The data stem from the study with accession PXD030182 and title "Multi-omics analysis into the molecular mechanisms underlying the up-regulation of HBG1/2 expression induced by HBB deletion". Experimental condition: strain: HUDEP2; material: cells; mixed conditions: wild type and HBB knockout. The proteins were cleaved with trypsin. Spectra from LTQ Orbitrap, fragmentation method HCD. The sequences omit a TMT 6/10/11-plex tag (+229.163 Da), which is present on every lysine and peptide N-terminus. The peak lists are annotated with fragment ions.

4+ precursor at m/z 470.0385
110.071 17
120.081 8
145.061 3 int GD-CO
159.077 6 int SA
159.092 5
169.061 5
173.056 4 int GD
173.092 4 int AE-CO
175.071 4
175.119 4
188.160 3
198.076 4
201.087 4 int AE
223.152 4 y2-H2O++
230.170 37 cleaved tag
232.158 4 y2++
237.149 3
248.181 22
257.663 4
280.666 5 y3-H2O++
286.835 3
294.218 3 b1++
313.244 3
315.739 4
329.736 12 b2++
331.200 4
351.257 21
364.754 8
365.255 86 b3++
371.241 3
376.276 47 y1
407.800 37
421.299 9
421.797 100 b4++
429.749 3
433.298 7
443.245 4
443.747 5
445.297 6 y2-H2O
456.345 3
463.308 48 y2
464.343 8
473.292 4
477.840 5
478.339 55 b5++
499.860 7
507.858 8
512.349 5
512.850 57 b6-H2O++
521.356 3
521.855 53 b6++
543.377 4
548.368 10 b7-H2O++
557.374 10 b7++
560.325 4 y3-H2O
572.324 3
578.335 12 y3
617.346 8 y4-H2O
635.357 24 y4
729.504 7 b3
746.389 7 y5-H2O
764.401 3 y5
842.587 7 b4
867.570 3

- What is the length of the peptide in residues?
  12 amino acid residues.

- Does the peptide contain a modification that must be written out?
  No modification to report.

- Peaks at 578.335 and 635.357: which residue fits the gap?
  The residue matching the gap of 57.022 is glycine (G), residue mass 57.021.

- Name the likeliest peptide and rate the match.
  {"KAAIISAEGDSK": "99%"}